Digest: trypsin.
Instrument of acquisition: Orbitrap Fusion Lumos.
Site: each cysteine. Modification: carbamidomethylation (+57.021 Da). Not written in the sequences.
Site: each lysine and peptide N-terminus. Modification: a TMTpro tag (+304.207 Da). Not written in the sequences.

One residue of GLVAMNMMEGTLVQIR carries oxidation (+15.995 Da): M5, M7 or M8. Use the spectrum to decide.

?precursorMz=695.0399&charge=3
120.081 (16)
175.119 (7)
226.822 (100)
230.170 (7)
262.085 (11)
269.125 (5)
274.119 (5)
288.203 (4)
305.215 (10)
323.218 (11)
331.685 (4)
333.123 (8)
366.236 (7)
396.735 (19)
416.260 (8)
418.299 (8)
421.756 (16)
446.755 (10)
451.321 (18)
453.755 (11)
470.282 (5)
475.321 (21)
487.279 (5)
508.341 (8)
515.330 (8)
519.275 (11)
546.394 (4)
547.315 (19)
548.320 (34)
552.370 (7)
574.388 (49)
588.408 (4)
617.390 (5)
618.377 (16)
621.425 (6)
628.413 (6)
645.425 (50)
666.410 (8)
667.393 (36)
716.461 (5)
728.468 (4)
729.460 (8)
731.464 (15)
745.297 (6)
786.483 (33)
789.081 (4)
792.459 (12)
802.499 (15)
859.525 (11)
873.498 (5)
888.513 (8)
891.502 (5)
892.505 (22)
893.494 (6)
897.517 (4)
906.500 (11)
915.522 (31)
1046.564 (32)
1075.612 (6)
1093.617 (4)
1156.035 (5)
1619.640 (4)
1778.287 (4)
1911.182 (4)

M5 bears the modification, and the peptide is GLVAM[Oxidation]NMMEGTLVQIR. Looking at b5 at 792.459 and b6 at 906.500, the match is with M5, not with M7. M5 fits b5 at 792.459, b6 at 906.500 and y9 at 1046.564; the alternative, M8, fails to.

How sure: 0.98
Identified fragments:
ion	m/z
y1	175.12
y2	288.20
whole tag	305.22
internal AM[Oxidation]N	333.12
y3	416.26
b2	475.32
y4	515.33
a3	546.39
b3	574.39
y5	628.41
b4	645.43
y6	729.46
y7	786.48
b5	792.46
y8-H2O	897.52
b6	906.50
y8	915.52
y9	1046.56
Further peaks fit a co-eluting peptide: IAELAGFSVPENTK (3+), giving y1 451.32, y2 552.37, b3 618.38, y3 666.41, b4 731.46, b5 802.50, b6 859.53, y5 892.51, b8 1093.62